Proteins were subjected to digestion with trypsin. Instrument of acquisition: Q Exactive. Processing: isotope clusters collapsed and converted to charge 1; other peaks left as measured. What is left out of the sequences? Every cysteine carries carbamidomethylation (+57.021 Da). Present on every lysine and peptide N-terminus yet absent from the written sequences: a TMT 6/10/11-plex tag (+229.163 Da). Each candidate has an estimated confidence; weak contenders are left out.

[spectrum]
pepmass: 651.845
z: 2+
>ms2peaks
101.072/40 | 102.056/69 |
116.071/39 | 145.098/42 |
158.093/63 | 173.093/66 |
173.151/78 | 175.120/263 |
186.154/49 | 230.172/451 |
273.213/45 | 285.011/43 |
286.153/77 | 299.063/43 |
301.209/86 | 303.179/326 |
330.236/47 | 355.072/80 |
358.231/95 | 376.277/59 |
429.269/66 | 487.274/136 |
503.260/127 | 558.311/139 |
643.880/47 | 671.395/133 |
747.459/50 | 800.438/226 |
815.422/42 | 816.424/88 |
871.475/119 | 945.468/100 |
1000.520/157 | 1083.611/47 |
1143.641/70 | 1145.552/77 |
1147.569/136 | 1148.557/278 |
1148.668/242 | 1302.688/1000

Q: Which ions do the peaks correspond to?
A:
ion	m/z
y1 +R	175.12
y2 +Q	303.18
y4 +AE	503.26
y7 +ALE	816.42
y8 +E	945.47
b1 +Q	358.23
b2 +E	487.27
b3 +A	558.31
b4 +L	671.40
b5 +E	800.44
b6 +A	871.48
b7 +E	1000.52
y1-NH3	158.09
y2-NH3	286.15
a1	330.24
parent	1302.69
Q immonium	101.07
E immonium	102.06
intact tag	230.17

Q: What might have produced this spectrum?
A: QEALEAEQR (confidence 0.99)

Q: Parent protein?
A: Translation initiation factor IF-2 (infB, Q0K9B9), residues 163 to 171.

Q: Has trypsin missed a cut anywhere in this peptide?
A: The peptide contains none.